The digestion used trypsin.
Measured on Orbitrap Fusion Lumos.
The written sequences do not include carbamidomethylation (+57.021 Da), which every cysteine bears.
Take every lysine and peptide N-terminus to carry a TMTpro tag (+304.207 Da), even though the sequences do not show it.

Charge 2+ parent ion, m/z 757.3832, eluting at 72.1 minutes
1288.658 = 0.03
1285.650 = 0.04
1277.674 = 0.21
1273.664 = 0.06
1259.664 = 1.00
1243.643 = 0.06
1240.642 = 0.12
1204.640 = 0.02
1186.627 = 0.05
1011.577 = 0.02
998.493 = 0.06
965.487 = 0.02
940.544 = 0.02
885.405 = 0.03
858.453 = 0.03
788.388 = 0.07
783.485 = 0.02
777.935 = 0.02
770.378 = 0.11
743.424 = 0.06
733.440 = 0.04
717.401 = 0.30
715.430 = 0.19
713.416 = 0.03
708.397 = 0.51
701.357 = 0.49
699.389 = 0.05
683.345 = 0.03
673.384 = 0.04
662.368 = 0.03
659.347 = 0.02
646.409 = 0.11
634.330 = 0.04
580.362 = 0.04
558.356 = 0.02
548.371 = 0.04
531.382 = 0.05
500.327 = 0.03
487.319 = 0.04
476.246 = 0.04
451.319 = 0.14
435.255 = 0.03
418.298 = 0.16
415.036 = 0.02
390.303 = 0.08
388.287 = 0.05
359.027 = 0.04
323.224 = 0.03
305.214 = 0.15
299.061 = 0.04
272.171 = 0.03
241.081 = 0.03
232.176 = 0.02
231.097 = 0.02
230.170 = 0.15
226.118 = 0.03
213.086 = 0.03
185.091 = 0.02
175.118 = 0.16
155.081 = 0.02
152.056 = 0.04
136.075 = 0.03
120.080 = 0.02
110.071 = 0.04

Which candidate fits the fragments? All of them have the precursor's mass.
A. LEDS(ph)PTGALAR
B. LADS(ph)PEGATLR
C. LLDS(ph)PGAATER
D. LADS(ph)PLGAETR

The answer is C. b and y ion matches: 3 for A, 2 for B, 6 for C and 3 for D.

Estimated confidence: confident
Assignments: 175.118 (y1) | 226.118 (int. PGA) | 305.214 (intact tag) | 390.303 (a1) | 418.298 (b1) | 476.246 (y4) | 531.382 (b2) | 646.409 (b3) | 683.345 (y7-18) | 701.357 (y7) | 708.397 (parent-98^2+) | 715.430 (b4-98) | 770.378 (y8-98) | 885.405 (y9-98) | 940.544 (b7-98) | 998.493 (y10-98) | 1011.577 (b8-98)